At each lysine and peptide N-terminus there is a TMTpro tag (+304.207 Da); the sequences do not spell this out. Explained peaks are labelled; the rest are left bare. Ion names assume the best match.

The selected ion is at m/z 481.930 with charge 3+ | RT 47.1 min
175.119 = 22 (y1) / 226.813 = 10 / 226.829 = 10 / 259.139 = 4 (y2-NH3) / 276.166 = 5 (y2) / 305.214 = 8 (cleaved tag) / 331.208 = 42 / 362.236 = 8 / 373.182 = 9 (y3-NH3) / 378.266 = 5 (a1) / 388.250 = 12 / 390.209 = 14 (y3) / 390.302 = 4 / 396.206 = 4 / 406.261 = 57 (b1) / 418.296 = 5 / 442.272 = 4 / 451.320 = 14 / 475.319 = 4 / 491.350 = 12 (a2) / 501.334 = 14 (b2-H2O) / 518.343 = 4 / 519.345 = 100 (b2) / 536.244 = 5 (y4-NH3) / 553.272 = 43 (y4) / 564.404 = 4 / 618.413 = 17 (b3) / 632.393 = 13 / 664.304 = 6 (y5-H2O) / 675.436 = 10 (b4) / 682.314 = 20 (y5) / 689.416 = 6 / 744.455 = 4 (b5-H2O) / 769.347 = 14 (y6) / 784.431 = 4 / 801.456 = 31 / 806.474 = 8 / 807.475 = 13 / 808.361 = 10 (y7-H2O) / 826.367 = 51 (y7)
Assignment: TLVGSEYNTR
Confidence in the match: 0.99
Molecular formula: C56[13C]7H103N15[15N]2O21
Theoretical neutral mass: 1442.7690 Da
Matched intensity: 68%
Cleavages seen: 9 of 9
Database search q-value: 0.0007
Neutral mass: 1442.768 Da

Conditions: Cleaved with trypsin. Mass spectrometer: Orbitrap Fusion Lumos.